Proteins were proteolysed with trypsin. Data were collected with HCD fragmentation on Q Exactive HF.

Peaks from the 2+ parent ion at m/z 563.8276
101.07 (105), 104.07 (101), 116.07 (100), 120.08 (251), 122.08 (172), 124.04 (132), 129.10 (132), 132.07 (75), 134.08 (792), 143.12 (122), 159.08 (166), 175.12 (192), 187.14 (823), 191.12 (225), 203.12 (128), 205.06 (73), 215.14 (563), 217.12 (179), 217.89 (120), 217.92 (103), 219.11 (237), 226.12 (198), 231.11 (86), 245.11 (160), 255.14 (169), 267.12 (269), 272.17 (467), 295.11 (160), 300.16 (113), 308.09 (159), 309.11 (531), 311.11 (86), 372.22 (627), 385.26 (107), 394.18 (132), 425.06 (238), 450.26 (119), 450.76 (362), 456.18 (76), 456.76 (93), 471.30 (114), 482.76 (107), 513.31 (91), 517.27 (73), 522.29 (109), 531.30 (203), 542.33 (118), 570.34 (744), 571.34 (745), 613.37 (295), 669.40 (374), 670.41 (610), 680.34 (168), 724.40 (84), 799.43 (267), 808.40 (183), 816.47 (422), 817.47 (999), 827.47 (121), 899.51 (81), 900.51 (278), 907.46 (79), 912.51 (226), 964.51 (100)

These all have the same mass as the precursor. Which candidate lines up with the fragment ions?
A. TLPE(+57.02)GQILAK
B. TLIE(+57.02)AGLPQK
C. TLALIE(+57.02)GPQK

The answer is B. Ion types: b and y; matched: 4 for A, 7 for B and 5 for C.

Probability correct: 90%
Peak annotations: imm(Q) 101.07, y1-H2O 129.10, a2 187.14, b2 215.14, y3 372.22, y8++ 456.76, y5 542.33, y6 613.37, y7 799.43, y8 912.51